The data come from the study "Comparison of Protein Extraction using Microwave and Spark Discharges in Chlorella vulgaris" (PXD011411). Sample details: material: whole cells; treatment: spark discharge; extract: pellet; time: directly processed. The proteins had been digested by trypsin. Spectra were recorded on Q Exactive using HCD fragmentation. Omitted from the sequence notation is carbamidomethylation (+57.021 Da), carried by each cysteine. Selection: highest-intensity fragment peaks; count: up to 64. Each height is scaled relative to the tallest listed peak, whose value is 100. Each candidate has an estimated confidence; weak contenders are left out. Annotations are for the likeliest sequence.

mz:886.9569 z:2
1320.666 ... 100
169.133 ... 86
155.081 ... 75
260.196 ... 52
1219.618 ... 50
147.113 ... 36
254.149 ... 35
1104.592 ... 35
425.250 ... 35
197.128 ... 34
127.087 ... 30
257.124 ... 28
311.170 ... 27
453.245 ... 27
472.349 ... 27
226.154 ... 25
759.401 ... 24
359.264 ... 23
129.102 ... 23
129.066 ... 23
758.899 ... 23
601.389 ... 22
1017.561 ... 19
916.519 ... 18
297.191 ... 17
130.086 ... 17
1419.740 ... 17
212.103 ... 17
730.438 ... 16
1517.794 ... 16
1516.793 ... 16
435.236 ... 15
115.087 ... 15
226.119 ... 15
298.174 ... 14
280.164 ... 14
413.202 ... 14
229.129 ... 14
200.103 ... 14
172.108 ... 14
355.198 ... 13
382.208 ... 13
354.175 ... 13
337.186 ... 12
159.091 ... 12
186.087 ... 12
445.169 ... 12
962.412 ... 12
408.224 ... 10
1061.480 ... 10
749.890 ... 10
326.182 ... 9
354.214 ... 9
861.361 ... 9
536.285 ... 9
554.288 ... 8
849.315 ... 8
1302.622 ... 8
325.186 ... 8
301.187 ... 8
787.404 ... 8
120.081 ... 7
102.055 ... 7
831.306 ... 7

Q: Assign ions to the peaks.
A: 147.113 = y1+ +K; 260.196 = y2+ +L; 359.264 = y3+ +V; 472.349 = y4+ +L; 601.389 = y5+ +E; 730.438 = y6+ +E; 916.519 = y7+ +W; 1017.561 = y8+ +T; 1104.592 = y9+ +S; 1219.618 = y10+ +D; 1320.666 = y11+ +T; 1419.740 = y12+ +V; 1516.793 = y13+ +P; 758.899 = y13++; 787.404 = y14++ +G; 129.066 = b2+ +AG; 200.103 = b3+ +A; 257.124 = b4+ +G; 354.175 = b5+ +P; 453.245 = b6+ +V; 554.288 = b7+ +T; 129.102 = y1-H2O+; 130.086 = y1-NH3+; 749.890 = y13-H2O++; 435.236 = b6-H2O+; 536.285 = b7-H2O+; 172.108 = a3+; 229.129 = a4+; 326.182 = a5+; 425.250 = a6+; 127.087 = internal-GP-CO; 155.081 = internal-GP; 169.133 = internal-PV-CO; 186.087 = internal-GAG; 197.128 = internal-PV; 226.119 = internal-AGP; 254.149 = internal-GPV; 280.164 = internal-PVT-H2O; 298.174 = internal-PVT; 325.186 = internal-AGPV; 355.198 = internal-GPVT; 413.202 = internal-PVTD; 445.169 = internal-WEE; 102.055 = imm E; 159.091 = imm W; 759.401 = y13++ isotope; 1517.794 = y13+ isotope

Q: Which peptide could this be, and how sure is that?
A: AGAGPVTDSTWEELVLK (prob. 0.99)

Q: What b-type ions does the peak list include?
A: b2, b3, b4, b5, b6 and b7.

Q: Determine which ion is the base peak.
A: The peak at m/z 1320.666 belongs to y11+, i.e. the last 11 residues (TDSTWEELVLK), charge 1+.